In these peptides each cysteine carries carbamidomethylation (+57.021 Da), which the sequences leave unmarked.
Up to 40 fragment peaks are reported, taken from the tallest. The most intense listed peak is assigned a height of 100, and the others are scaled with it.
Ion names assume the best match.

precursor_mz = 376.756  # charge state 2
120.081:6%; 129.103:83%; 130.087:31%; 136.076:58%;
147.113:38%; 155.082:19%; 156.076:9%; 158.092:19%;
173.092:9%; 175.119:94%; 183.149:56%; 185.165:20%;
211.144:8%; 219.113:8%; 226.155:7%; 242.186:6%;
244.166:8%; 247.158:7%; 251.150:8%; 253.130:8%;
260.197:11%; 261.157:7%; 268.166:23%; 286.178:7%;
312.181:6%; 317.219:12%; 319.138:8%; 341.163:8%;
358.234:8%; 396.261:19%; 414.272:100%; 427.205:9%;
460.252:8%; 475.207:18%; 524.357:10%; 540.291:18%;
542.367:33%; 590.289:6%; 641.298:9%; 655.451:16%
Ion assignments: y1+ +K 147.113, y2+ +L 260.197, y3+ +G 317.219, y4+ +P 414.272, y5+ +K 542.367, y6+ +I 655.451, b2+ +PI 211.144, b5++ +KPG 247.158, y1-H2O+ 129.103, y1-NH3+ 130.087, y2-H2O+ 242.186, y4-H2O+ 396.261, a2+ 183.149, int(PGL) 268.166
ID: PIKPGLK
Chance of being right: 99%
Modifications: none
Formula: C36H65N9O8
Calculated mass: 751.4956 Da
Cleavages seen: 6 of 6
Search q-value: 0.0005
Order not shown by the fragments: none

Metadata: Species of origin: Moorella thermoacetica ATCC 39073. The protease used was trypsin. Fragmentation by HCD; spectra measured on Orbitrap Fusion Lumos.